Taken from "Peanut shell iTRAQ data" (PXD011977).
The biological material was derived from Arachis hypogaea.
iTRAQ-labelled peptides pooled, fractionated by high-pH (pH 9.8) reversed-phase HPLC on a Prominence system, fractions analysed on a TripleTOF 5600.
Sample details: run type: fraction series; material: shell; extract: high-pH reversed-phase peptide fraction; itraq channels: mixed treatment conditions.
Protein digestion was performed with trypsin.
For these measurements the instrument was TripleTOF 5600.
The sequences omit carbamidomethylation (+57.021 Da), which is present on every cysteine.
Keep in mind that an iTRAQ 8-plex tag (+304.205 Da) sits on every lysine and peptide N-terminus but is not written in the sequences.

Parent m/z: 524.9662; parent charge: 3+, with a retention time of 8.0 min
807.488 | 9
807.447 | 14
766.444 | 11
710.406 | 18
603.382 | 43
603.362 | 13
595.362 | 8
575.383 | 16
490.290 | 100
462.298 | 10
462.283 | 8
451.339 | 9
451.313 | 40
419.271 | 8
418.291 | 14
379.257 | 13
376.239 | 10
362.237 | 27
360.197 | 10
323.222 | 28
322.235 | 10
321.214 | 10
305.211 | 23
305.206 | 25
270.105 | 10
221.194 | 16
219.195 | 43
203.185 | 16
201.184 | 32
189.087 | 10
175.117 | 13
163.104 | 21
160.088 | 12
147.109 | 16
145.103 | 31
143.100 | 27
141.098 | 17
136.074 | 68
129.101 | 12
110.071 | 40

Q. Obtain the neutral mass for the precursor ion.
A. Neutral mass: 1571.877 Da; formula: (m/z − 1.00728) × 3.

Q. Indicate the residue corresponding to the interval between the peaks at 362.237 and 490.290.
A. The separation is 128.053, consistent with glutamine (Q) at residue mass 128.059.

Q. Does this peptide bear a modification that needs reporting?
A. Negative.

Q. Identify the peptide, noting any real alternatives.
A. GQIYPDGSK
Certainty: confident, 99%
Other candidates: none found

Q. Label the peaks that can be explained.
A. 451.313 [y1], 595.362 [y3], 710.406 [y4], 807.447 [y5], 362.237 [b1], 490.290 [b2], 603.382 [b3], 766.444 [b4], 462.298 [a2], 575.383 [a3], 136.074 [imm(Y)], 305.211 [cleaved tag]

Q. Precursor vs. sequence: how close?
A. Theory gives m/z 524.9662; the error is then -0.1 ppm.

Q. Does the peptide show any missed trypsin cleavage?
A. No missed sites.